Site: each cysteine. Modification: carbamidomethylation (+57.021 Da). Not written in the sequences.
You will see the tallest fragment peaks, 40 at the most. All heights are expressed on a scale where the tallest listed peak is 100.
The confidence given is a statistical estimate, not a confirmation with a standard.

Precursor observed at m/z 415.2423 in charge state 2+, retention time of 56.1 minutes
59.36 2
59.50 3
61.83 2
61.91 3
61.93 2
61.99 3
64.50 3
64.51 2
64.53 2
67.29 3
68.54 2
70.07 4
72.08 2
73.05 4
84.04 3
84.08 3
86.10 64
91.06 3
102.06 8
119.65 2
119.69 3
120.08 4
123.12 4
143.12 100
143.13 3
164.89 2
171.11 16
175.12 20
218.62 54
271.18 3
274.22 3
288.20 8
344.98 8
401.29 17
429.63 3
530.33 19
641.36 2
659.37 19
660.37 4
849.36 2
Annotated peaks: 175.12 (y1+ +R), 288.20 (y2+ +L), 401.29 (y3+ +L), 530.33 (y4+ +E), 659.37 (y5+ +E), 171.11 (b2+ +GL), 271.18 (y2-NH3+), 641.36 (y5-H2O+), 143.12 (a2+), 84.04 (imm(E-H2O)), 86.10 (imm(L/I)), 102.06 (imm(E))
Candidate peptides:
* GLEELLR [0.99]
Modifications: none
Calculated monoisotopic mass: 828.4705 Da
Matched intensity: 67%
Backbone bonds with an ion: 5 of 6
Residues whose order the peaks leave open: G1-L2

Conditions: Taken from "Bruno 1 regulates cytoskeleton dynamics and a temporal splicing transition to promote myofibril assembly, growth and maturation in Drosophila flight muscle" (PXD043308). Source species: Drosophila melanogaster. Experimental condition: material: flight muscle. Protein cleavage by trypsin. Fragmentation: HCD; instrument: Q Exactive HF.